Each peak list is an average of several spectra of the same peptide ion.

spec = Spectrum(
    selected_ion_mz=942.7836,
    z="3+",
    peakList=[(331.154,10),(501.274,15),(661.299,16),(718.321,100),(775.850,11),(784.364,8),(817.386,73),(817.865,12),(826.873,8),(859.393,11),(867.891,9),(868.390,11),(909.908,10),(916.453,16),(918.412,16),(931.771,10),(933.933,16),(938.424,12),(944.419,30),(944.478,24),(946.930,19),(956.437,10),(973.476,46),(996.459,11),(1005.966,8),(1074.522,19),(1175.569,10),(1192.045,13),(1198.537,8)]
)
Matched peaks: 331.154: b3, 501.274: y4, 661.299: y5, 718.321: y6, 775.850: b13^2, 817.386: y7, 817.865: b14-NH3^2, 867.891: b15-H2O^2, 868.390: b15-NH3^2, 916.453: y8, 918.412: b16-H2O^2, 946.930: b17-H2O^2, 973.476: y9, 996.459: b18-H2O^2, 1074.522: y10, 1175.569: y11, 1192.045: y21^2
Possible identities: {"TTQLTQYLHEDGYTTTGVVGC[+57.0215]TQPR": "strong"}
Modified residues: carbamidomethylation on C21; Chemical formula: C120H188N34O43S; Monoisotopic mass: 2825.3290 Da; Intensity explained: 72%; Bond coverage: 11 of 24; Order not fixed by the main ion series: T1-Q3, T5-Y13, T22-R25

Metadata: Species: Zea mays. Fragment ions were generated by CID.